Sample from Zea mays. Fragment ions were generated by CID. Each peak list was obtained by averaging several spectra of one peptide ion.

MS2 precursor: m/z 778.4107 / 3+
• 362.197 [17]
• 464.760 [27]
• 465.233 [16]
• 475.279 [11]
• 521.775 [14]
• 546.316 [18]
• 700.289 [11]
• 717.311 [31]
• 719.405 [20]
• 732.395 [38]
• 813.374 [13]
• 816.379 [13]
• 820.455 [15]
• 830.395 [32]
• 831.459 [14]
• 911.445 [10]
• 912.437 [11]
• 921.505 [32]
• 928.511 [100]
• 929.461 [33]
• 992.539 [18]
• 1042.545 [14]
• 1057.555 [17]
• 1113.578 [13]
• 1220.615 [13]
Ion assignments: y4 362.197, y5 +I 475.279, y6 +A 546.316, y7 +W 732.395, y8 +V 831.459, y9 +P 928.511, y9²⁺ 464.760, y10 +E 1057.555, y11 +Y 1220.615, b6 717.311, b7 +I 830.395, b8 +V 929.461, b9 +L 1042.545, b10 +A 1113.578, b6-NH3 700.289, b7-NH3 813.374, b8-H2O 911.445, b8-NH3 912.437
First choice: ISDWTNIVLAYEPVWAIGTGK
Assignment confidence: very strong
Formula: C110H165N25O31; Theoretical neutral mass: 2332.2103 Da; Bond coverage: 12 of 20